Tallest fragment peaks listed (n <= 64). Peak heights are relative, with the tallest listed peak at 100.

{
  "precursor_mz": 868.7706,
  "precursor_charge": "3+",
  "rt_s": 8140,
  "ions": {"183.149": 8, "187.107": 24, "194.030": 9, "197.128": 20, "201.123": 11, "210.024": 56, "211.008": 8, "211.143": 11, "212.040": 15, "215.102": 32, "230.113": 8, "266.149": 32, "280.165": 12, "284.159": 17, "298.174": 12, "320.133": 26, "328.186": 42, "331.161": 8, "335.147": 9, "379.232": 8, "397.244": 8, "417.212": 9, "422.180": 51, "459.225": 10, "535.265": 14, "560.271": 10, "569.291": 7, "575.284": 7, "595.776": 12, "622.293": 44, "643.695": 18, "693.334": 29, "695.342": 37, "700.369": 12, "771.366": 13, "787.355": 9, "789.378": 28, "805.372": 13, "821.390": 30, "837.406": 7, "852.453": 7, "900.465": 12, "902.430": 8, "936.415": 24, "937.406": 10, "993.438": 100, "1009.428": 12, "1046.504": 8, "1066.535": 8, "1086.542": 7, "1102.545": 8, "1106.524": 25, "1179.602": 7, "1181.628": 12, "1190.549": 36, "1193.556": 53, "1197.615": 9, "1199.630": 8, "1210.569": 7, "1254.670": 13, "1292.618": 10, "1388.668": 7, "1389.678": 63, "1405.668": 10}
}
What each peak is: 335.147 [y2], 422.180 [y3], 535.265 [y4], 622.293 [y5], 693.334 [y6], 821.390 [y7], 936.415 [y8], 993.438 [y9], 1106.524 [y10], 1193.556 [y11], 1292.618 [y12], 1389.678 [y13], 695.342 [y13++], 900.465 [y17++], 215.102 [b2], 328.186 [b3], 805.372 [b7], 902.430 [b8], 1102.545 [b10], 787.355 [b7-H2O], 1197.615 [b11-H2O], 187.107 [a2], 183.149 [PL-CO internal], 197.128 [PV internal], 201.123 [LS internal], 211.143 [PL internal], 230.113 [TQ internal], 266.149 [PVS-H2O internal], 280.165 [PLS-H2O internal], 284.159 [PVS internal], 298.174 [PLS internal], 331.161 [TQT internal], 397.244 [SLPV internal], 569.291 [PVSLGD internal]
Peptide call: DVLM[Oxidation]TQTPLSLPVSLGDQASISC[Carbamidomethyl]R (prob. 45%); or DVLMTQTP[Oxidation]LSLPVSLGDQASISC[Carbamidomethyl]R (prob. 20%); or something unlisted (prob. 35%)
Observed mass: 2603.290 Da

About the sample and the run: The study covers Homo sapiens and Mus musculus. Protein digestion was performed with trypsin. Acquisition instrument: Q Exactive.